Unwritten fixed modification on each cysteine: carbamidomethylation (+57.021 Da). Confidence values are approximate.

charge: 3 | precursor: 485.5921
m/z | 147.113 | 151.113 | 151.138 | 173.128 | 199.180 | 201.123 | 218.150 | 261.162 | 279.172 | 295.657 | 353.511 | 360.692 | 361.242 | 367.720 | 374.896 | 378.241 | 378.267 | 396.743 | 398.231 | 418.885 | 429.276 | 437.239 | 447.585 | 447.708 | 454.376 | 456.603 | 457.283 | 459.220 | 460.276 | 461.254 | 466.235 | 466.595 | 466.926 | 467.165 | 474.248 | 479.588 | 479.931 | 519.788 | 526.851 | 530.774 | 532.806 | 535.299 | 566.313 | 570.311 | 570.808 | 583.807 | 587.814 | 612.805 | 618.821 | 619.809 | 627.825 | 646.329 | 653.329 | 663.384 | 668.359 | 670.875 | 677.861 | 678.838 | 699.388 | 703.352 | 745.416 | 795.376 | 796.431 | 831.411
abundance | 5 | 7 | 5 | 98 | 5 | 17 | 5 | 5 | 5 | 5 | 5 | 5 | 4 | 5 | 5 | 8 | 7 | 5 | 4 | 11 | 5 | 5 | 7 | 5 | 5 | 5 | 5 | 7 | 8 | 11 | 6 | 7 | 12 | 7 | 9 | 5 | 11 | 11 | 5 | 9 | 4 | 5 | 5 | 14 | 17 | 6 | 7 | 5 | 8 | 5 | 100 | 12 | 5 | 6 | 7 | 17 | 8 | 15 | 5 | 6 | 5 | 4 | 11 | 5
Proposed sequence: TVDTK[GG]QAHELAK
ID confidence: very strong
Modified residues: a diglycine remnant of ubiquitin on K5
Elemental formula: C61H103N19O22
Calculated mass: 1453.7525 Da
Share of listed intensity explained: 49%
Bonds covered: 7 of 11
From protein: GTPase NRas (NRAS, P01111)
Protein positions: 124-135
Species: Homo sapiens
Observed mass: 1453.754 Da
Residues the ladder does not order: T1-V2, Q6-H8, E9-L10
Identified fragments:
- y1, 147.113
- a2, 173.128
- b2, 201.123
- y2, 218.150
- y10(3+), 418.885
- int DTK[GG], 459.220
- y4, 460.276
- precursor-H2O(3+), 479.588
- y8(2+), 519.788
- y9(2+), 570.311
- y9(2+) 13C, 570.808
- y10-H2O(2+), 618.821
- y10(2+), 627.825
- y7, 796.431

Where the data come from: Sample origin: Homo sapiens. Sample conditions: treatment: vehicle (DMSO). Protease: trypsin. Which instrument and fragmentation? Orbitrap Fusion Lumos and HCD.